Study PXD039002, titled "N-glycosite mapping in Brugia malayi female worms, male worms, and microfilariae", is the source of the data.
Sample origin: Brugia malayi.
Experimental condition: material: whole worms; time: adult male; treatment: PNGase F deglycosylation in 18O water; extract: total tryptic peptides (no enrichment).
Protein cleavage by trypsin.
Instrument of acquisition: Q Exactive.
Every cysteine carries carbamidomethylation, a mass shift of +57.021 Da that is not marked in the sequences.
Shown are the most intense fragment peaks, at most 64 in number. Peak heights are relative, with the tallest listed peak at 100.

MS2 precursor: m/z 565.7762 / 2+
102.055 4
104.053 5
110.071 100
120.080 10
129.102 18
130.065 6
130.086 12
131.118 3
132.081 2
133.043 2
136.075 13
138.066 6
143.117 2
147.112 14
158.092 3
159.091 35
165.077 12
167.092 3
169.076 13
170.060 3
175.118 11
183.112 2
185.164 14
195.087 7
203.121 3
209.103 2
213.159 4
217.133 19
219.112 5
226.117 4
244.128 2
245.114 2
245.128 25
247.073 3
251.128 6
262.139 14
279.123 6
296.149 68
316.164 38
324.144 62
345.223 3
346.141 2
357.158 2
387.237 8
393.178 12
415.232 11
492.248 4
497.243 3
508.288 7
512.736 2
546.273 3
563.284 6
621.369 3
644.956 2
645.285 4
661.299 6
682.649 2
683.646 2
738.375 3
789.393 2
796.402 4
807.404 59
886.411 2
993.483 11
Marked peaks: y1 +K = 147.112 | y2 +D = 262.139 | y3 +M = 393.178 | y4 +V = 492.248 | y5 +A = 563.284 | y7 +PF = 807.404 | y8 +W = 993.483 | y8++ = 497.243 | b2 +HW = 324.144 | b6 = 738.375 | y1-H2O = 129.102 | y1-NH3 = 130.086 | y2-H2O = 244.128 | y2-NH3 = 245.114 | y7-H2O = 789.393 | a2 = 296.149 | int. PF-CO = 217.133 | int. FA = 219.112 | int. PF = 245.128 | int. MD = 247.073 | int. PFA = 316.164 | int. VMD = 346.141 | int. PFAV = 415.232 | int. PFAVM = 546.273 | int. PFAVMD = 661.299 | immonium M = 104.053 | immonium H = 110.071 | immonium F = 120.080 | immonium W = 159.091
Call: HWPFAVMDK
Conf.: 99%
Alternatives: n/a
Mods: none
Monoisotopic mass: 1129.5379 Da
Explained intensity: 77%
Bonds covered: 7 of 8
Taxon: Brugia malayi
Measured neutral mass: 1129.538 Da
Order not fixed by the main ion series: P3-F4